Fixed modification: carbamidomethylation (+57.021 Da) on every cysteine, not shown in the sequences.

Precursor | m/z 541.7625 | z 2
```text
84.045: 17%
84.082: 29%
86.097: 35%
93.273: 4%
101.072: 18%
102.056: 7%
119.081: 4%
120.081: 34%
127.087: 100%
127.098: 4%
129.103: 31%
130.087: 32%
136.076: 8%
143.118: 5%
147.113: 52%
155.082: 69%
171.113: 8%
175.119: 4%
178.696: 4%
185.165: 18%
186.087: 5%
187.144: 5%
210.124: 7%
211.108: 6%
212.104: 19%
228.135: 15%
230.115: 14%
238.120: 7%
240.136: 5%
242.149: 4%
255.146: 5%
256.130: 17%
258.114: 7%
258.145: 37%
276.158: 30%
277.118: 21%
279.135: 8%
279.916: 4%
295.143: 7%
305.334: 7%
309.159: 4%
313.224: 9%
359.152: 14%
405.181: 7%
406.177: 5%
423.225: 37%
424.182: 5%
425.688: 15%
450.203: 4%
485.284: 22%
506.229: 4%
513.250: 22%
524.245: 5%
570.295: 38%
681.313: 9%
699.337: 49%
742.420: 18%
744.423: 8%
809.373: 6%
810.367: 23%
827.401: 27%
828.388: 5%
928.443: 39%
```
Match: GPTQEFFEK - 99%
Modifications: none
Formula: C50H71N11O16
Theoretical neutral mass: 1081.5080 Da
Backbone bonds with an ion: 8 of 8
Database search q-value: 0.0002
Protein match: UDP-N-acetylglucosamine diphosphorylase (BJF96_g807, A0A2J8F5S4)
Species: Verticillium dahliae
Neutral mass: 1081.510 Da
Order not shown by the fragments: none
Peak identities: 84.05 = imm. E-H2O; 84.08 = imm. K-NH3; 101.07 = imm. Q; 102.06 = imm. E; 120.08 = imm. F; 127.09 = a2; 129.10 = y1-H2O; 130.09 = y1-NH3; 147.11 = y1; 155.08 = b2; 212.10 = int TQ-H2O; 228.14 = a3; 230.12 = int TQ; 238.12 = b3-H2O; 256.13 = b3; 258.15 = y2-H2O; 276.16 = y2; 277.12 = int EF; 295.14 = int FF; 405.18 = int QEF; 423.23 = y3; 506.23 = int TQEF; 513.25 = y8++; 570.30 = y4; 699.34 = y5; 810.37 = y6-NH3; 827.40 = y6; 928.44 = y7

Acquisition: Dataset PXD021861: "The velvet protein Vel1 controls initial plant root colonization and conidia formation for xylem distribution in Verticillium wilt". The sample originates from Verticillium dahliae JR2. The sample: strain: JR2; material: vegetative mycelium; medium: potato dextrose medium; time: 72 h growth; extract: GFP-Trap affinity pull-down eluate. The proteins had been digested by trypsin. Spectra were recorded on Q Exactive HF using HCD fragmentation.